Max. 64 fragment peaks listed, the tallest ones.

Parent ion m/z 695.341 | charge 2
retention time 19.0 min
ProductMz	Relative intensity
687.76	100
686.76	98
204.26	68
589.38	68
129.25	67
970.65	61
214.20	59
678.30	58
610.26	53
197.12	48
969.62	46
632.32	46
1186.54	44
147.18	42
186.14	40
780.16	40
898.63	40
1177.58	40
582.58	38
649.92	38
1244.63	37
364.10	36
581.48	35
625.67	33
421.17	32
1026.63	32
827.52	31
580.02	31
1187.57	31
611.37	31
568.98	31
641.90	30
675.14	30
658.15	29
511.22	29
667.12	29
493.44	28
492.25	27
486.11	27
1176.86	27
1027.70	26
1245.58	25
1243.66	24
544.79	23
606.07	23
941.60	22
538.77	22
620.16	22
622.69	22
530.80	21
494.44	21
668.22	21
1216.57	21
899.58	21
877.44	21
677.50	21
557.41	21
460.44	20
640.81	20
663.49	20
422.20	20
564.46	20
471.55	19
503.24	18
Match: GRPSLVC[Carbamidomethyl]GAAGC[Carbamidomethyl]GK
Est. probability: 0.99
Also possible: none found
Modified residues: carbamidomethylation on C7 and carbamidomethylation on C12 | Matched intensity: 46% | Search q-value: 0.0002 | Neutral mass: 1388.667 Da
Annotated peaks: 129.25 is y1-H2O, 147.18 is y1, 186.14 is a2, 197.12 is b2-NH3, 204.26 is y2, 214.20 is b2, 364.10 is y3, 421.17 is y4, 492.25 is y5, 493.44 is b5-H2O, 511.22 is b5, 610.26 is b6, 620.16 is y7, 667.12 is y13(2+), 686.76 is parent-H2O(2+), 780.16 is y8, 827.52 is b8, 898.63 is b9, 899.58 is b9 isotope, 969.62 is b10, 1026.63 is b11, 1027.70 is b11 isotope, 1186.54 is b12, 1187.57 is b12 isotope, 1243.66 is b13

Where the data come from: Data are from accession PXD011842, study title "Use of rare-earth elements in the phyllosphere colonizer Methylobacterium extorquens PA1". Taxonomy: Methylorubrum extorquens PA1. Experimental condition: strain: PA1; material: bacterial cells. Cleavage enzyme: trypsin. Run on Orbitrap Fusion, fragmented with HCD. Expect fragment mass errors of up to 0.5 m/z.